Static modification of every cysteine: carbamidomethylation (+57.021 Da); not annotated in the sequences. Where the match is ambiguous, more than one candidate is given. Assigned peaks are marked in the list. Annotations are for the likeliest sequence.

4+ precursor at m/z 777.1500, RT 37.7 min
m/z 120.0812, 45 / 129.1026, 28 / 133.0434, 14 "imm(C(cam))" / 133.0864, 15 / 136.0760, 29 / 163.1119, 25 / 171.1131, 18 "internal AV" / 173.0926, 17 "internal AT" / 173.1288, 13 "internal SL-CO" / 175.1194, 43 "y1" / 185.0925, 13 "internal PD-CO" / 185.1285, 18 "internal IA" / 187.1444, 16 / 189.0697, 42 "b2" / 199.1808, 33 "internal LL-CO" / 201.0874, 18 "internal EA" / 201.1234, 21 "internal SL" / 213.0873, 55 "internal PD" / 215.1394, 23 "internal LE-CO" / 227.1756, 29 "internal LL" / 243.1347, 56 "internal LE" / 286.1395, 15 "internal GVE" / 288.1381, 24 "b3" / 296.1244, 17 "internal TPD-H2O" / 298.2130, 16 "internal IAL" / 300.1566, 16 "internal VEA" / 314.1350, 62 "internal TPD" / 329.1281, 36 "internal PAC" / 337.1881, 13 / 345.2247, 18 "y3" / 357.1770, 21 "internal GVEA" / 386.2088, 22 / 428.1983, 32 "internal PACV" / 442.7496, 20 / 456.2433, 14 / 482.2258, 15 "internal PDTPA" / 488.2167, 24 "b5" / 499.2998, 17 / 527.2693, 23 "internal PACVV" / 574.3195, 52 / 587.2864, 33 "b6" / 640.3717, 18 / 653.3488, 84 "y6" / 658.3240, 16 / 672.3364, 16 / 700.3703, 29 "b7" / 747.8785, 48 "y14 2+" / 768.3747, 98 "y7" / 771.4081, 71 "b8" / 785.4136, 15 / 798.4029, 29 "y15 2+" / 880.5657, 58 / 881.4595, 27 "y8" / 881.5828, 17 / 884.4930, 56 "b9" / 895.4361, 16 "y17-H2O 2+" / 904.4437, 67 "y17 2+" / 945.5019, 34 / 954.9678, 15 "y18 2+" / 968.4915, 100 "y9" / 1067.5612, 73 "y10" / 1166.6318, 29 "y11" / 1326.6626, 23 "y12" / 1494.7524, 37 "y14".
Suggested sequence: MGVEAVIALLEATPDTPACVVSLN[Deamidated]GNHAVR, almost certain
Elemental formula: C133H221N37O44S2
Monoisotopic mass: 3104.5635 Da
Precursor mass error: +2.4 ppm
Bonds covered: 20 of 29
Taxon: Homo sapiens
Residues whose order the peaks leave open: M1-G2, E4-A5, L10-A12, P14-D15, P17-A18, G25-H27, A28-V29

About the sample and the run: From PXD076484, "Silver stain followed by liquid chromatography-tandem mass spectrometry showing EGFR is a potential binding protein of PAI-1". Material from Homo sapiens was analysed. The protein sample was treated with trypsin for digestion. Data were collected with HCD fragmentation on Q Exactive Plus.